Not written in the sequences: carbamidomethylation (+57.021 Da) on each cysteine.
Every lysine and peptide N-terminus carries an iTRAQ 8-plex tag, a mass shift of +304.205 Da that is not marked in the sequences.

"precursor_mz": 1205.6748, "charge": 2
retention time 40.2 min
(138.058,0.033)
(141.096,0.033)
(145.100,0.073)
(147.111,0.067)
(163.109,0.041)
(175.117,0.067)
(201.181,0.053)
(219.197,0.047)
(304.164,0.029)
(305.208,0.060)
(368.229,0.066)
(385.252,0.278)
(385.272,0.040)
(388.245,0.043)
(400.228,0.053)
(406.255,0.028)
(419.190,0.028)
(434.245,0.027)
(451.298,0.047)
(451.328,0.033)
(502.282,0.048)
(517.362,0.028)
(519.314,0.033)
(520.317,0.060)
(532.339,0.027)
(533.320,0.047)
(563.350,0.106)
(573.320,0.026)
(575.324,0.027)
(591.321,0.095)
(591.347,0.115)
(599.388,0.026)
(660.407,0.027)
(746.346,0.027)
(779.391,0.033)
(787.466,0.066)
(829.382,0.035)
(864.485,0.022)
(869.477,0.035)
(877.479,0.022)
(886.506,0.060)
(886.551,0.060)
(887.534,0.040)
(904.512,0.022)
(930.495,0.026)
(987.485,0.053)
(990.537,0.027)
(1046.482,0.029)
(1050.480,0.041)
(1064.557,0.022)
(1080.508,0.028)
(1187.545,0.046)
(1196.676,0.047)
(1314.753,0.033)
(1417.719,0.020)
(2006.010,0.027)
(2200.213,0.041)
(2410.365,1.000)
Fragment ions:
2410.37 → parent
591.35 → b(3)
563.35 → a(3)
175.12 → y(1)
787.47 → b(5)
400.23 → y(4)
987.49 → y(10)
1196.68 → parent-H2O^2
406.26 → b(1)
573.32 → b(3)-H2O
930.50 → y(9)
Best hit: TNAPVVPITLIGTGQIMPAGR
Reliability: fairly confident
Calculated mass: 2409.3721 Da; Precursor error: -15.3 ppm; Matched intensity: 43%; Measured neutral mass: 2409.335 Da; Order not shown by the fragments: N2-A3, P4-V5, V6-I11, T13-M17, P18-G20

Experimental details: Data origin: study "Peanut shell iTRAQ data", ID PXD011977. This one is from Arachis hypogaea. The sample: run type: fraction series; material: shell; extract: high-pH reversed-phase peptide fraction; itraq channels: mixed treatment conditions. Digestion: trypsin. MS/MS acquired on TripleTOF 5600.